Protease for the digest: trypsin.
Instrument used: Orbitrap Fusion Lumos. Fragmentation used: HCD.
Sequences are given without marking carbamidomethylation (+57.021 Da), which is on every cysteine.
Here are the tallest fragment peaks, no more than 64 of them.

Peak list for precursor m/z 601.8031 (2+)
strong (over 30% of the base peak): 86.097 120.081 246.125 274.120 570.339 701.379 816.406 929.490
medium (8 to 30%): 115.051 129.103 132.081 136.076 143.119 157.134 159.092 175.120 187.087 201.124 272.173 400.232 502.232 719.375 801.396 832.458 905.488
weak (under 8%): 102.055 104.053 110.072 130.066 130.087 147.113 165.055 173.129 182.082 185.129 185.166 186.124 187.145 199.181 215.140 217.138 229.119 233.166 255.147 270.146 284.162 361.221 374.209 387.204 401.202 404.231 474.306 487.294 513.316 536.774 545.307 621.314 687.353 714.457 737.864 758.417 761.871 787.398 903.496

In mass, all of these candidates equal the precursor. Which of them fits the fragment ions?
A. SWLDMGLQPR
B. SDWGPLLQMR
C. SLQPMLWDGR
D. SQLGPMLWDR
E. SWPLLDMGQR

SWLDMGLQPR, choice A. How many b and y ions does each candidate match? 11 for A, 1 for B, 2 for C, 1 for D and 3 for E.

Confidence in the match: 0.99
Peak identities: 175.120 is y1 +R | 272.173 is y2 +P | 400.232 is y3 +Q | 513.316 is y4 +L | 570.339 is y5 +G | 701.379 is y6 +M | 816.406 is y7 +D | 929.490 is y8 +L | 274.120 is b2 +SW | 387.204 is b3 +L | 502.232 is b4 +D | 255.147 is y2-NH3 | 246.125 is a2 | 201.124 is internal-LD-CO | 229.119 is internal-LD | 86.097 is imm. L/I | 104.053 is imm. M | 159.092 is imm. W